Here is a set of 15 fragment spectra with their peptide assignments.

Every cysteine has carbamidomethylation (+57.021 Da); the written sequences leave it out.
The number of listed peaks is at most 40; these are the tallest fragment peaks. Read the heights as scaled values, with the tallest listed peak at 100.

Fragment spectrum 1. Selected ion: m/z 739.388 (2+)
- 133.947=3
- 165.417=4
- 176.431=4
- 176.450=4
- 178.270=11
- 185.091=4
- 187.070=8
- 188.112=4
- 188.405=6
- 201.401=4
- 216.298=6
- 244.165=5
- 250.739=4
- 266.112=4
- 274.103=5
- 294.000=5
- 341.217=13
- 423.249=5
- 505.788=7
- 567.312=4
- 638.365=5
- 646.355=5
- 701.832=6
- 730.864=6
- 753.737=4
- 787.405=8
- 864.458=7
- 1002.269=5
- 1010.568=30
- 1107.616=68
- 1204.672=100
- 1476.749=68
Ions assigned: int SP 185.091 | b2 187.070 | y2 244.165 | b3 274.103 | y3 341.217 | y9^2+ 505.788 | y5 567.312 | int PPPAFK 638.365 | y12^2+ 646.355 | y9 1010.568 | y10 1107.616 | y11 1204.672
Proposed sequence: DASPPPAFKPEPPK (prob. 99%)
Intensity explained: 60%

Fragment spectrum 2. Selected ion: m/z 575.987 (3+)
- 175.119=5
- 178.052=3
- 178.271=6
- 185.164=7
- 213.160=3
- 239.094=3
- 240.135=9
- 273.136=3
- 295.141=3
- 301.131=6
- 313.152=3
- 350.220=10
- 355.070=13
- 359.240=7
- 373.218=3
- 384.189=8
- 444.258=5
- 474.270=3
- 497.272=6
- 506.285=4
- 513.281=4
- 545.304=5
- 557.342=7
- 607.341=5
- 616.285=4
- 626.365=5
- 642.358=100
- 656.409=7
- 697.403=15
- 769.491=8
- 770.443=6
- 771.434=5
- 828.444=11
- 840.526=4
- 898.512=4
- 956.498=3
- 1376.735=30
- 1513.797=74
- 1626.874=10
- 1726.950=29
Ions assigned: y1 175.119 | a2 185.164 | b2 213.160 | int HY-CO 273.136 | int HY 301.131 | b3 350.220 | y3 359.240 | y4 474.270 | b4 513.281 | y5 545.304 | y11^2+ 607.341 | b5 626.365 | y6 642.358 | b6 697.403 | y7 770.443 | b7 828.444 | y8 898.512 | b8 956.498 | y12 1376.735 | y13 1513.797 | y14 1626.874
Proposed sequence: VLHYLAMQKPADLAR (prob. 99%)
Intensity explained: 71%

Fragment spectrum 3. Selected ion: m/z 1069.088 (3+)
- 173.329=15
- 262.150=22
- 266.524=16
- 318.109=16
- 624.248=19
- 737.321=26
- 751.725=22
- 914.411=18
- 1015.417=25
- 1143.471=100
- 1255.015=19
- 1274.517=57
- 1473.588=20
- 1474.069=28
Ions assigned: y2 262.150 | b3 318.109 | y5 624.248 | y6 737.321 | y8 1015.417 | y10 1143.471 | y22-H2O^2+ 1255.015 | y11 1274.517
Proposed sequence: MEGMDDDAEDRMSYLTAMGADYLSCDSR (prob. 90%)
Intensity explained: 70%

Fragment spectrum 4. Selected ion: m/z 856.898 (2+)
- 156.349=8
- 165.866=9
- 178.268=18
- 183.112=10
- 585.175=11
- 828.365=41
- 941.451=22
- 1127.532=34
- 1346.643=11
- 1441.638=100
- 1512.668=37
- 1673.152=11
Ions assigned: b2-H2O 183.112 | y7 828.365 | y8 941.451 | y9 1127.532 | y12 1441.638 | y13 1512.668
Proposed sequence: LSAPGCWLACTSFSR (prob. 90%)
Intensity explained: 79%

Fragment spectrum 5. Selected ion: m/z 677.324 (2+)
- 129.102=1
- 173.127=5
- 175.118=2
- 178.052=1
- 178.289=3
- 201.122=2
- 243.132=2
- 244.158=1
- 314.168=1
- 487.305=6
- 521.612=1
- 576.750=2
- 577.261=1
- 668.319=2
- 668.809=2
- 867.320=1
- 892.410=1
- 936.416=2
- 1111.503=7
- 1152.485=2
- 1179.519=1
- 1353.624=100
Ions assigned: y1 175.118 | b2 243.132 | b3 314.168 | y4 487.305 | precursor-H2O^2+ 668.319 | precursor-NH3^2+ 668.809 | y7-NH3 892.410 | y9 1111.503 | b10 1179.519 | precursor 1353.624
Proposed sequence: LEAMCFDGVRR (prob. 90%)
Intensity explained: 84%

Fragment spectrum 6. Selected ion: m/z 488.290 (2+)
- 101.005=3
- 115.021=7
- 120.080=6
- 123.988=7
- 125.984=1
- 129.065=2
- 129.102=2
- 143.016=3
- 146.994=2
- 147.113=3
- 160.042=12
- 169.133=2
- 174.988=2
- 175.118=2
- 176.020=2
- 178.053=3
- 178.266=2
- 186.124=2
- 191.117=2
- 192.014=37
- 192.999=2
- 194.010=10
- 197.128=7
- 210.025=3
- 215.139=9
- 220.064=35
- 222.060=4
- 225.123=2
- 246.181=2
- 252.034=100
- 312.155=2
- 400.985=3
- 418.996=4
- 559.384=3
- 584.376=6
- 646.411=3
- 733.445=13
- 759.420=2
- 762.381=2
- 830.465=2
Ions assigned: y1-H2O 129.102 | y1 147.113 | a2 215.139 | b2-H2O 225.123 | y2 246.181 | b3-H2O 312.155 | y5 559.384 | y6 646.411 | y7 733.445
Proposed sequence: EISSSLLVK (prob. 90%)
Intensity explained: 13%

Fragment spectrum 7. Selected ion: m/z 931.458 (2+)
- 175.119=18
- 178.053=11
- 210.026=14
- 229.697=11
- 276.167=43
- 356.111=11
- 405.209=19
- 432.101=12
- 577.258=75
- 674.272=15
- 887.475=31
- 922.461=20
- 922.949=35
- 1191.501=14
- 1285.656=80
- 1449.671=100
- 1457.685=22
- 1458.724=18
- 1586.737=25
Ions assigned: y1 175.119 | y2 276.167 | y3 405.209 | y5 577.258 | y6-H2O 674.272 | precursor-NH3^2+ 922.949 | y11-NH3 1191.501 | b12 1285.656 | y13 1449.671 | b15 1586.737
Proposed sequence: ALLDQLMGTARDGDETR (prob. 90%)
Intensity explained: 74%

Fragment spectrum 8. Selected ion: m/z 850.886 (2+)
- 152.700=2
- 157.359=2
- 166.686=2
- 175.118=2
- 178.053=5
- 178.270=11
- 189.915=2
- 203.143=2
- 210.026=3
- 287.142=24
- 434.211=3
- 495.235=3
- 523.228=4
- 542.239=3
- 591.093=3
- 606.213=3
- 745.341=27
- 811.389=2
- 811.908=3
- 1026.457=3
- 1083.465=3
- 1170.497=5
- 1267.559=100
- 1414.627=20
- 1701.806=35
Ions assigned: y1 175.118 | b2 287.142 | b3 434.211 | int PSGSGH 523.228 | y12^2+ 542.239 | y8 745.341 | y11 1026.457 | y12 1083.465 | y13 1170.497 | y14 1267.559 | y15 1414.627
Proposed sequence: [Acetyl]-MIFPSGSGHPGAAGGCR (prob. 90%)
Intensity explained: 72%

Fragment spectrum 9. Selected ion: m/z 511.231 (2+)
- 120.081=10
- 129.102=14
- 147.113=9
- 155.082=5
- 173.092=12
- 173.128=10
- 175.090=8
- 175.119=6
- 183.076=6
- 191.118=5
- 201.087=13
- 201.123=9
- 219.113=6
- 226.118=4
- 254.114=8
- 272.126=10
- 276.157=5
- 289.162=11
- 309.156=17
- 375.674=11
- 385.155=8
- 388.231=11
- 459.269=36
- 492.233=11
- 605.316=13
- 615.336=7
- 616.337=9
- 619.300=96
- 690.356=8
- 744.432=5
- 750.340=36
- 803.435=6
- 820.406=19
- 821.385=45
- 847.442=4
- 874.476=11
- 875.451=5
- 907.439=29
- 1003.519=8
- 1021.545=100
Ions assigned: a2 173.092 | y1 175.119 | b2-H2O 183.076 | b2 201.087 | b3-H2O 254.114 | b3 272.126 | y2 289.162 | y6^2+ 375.674 | b4-H2O 385.155 | y3 388.231 | y4 459.269 | y5 619.300 | y6 750.340 | y7 821.385
Proposed sequence: EAAMCAVNR (prob. 99%)
Intensity explained: 48%

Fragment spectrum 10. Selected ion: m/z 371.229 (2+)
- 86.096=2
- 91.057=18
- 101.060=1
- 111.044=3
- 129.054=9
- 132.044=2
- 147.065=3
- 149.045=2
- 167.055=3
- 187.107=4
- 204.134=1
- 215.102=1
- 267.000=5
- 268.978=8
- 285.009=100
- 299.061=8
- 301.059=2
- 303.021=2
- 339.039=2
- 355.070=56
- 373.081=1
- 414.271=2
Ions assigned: imm. L/I 86.096 | a2 187.107 | y2 204.134 | b2 215.102 | y4 414.271
Proposed sequence: DVLPLGK (prob. 90%)
Intensity explained: 5%

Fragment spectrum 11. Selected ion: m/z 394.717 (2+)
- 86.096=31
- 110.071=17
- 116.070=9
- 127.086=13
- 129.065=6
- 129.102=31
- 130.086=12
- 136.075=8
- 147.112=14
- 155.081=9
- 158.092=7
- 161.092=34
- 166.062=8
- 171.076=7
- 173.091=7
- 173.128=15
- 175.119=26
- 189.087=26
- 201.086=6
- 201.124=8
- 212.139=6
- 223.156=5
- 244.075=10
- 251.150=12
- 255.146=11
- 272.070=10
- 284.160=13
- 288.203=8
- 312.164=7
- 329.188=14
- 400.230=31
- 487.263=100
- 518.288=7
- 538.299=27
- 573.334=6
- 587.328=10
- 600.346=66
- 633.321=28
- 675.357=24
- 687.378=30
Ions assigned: imm. L/I 86.096 | int GP-CO 127.086 | int AG 129.065 | int GP 155.081 | y1-NH3 158.092 | a2 161.092 | b2-H2O 171.076 | int SL-CO 173.128 | y1 175.119 | b2 189.087 | int SL 201.124 | y2-NH3 255.146 | b3-H2O 284.160 | y3-NH3 312.164 | y4 400.230 | y5 487.263 | y6 600.346 | y7 687.378
Proposed sequence: TSLSAGPR (prob. 99%)
Intensity explained: 61%

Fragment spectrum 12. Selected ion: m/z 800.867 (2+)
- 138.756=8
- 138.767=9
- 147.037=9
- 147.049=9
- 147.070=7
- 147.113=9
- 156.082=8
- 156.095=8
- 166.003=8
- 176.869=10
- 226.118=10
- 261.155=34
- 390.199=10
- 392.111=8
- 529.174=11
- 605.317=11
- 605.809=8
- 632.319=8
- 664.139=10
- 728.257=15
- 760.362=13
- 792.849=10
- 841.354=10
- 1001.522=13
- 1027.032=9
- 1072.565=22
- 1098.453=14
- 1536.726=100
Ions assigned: y1 147.113 | y2 261.155 | y3 390.199 | b3 392.111 | b4 529.174 | y10^2+ 605.317 | y5 632.319 | b6 728.257 | b7 841.354 | y8 1001.522 | y9 1072.565 | b9 1098.453
Proposed sequence: DEM[Oxidation]HAQLQELENK (prob. 99%)
Intensity explained: 41%

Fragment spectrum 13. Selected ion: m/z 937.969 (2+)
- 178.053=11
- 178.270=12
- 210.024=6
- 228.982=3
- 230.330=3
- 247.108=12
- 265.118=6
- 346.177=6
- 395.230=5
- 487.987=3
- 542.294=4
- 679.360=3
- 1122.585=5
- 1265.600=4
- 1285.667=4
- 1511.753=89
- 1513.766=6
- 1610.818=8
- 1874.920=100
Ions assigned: b2-H2O 247.108 | b2 265.118 | b3-H2O 346.177 | y3 395.230 | y4 542.294 | y5 679.360 | y9 1122.585 | y10 1285.667 | y12 1511.753 | y13 1610.818 | precursor 1874.920
Proposed sequence: YTVPEYKDSLHFFTK (prob. 99%)
Intensity explained: 84%

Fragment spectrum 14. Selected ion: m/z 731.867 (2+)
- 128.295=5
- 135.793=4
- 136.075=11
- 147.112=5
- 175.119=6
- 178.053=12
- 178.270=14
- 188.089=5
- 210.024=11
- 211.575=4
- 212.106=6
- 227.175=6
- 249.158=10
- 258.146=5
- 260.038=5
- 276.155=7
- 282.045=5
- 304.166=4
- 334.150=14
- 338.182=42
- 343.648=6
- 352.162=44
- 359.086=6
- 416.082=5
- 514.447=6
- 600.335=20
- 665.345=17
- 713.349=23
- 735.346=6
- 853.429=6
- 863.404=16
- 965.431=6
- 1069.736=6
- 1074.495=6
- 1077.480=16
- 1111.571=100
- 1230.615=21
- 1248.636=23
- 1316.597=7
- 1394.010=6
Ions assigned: y1 147.112 | y2-H2O 258.146 | y2 276.155 | b3-H2O 334.150 | b3 352.162 | y5 600.335 | y12-H2O^2+ 665.345 | b7 735.346 | b8 863.404 | b10 1074.495 | y10 1111.571 | y11-H2O 1230.615 | y11 1248.636
Proposed sequence: DVHPNTAQPNLEK (prob. 99%)
Intensity explained: 54%

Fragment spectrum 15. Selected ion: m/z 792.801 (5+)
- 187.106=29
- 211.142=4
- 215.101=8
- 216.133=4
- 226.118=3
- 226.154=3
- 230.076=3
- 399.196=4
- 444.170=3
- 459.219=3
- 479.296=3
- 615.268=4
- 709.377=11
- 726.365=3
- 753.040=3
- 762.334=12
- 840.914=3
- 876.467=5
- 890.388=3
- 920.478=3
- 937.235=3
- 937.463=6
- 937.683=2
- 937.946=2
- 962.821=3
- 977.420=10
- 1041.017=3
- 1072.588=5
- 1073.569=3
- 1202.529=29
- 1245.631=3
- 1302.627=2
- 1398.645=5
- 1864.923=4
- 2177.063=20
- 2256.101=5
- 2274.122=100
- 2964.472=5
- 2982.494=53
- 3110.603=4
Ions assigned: a2 187.106 | b2 215.101 | int SK 216.133 | int PQ 226.118 | int KP 226.154 | int ND 230.076 | y3 399.196 | b4 444.170 | y5 615.268 | y21^3+ 726.365 | y6 762.334 | y15^2+ 840.914 | y7 890.388 | y8 977.420 | y10 1202.529 | y12 1398.645 | y17 1864.923 | y21 2177.063 | y22-H2O 2256.101 | y22 2274.122 | y29-H2O 2964.472 | y29 2982.494 | y30 3110.603
Proposed sequence: DVNDTASFKPPEVASKPPGASLAGPKPVPQSQFSEHDK (prob. 90%)
Intensity explained: 83%

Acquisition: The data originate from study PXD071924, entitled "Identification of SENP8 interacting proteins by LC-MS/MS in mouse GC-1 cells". The sample originates from Mus musculus. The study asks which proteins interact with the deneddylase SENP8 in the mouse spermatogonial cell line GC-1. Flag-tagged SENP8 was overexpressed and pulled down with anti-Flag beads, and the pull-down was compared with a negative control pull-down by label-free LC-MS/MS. The peptides result from digestion with trypsin. The peptides were measured on Orbitrap Fusion Lumos. Peaks come from MaxQuant's processed lists, in which most multiply charged fragments are given as 1+.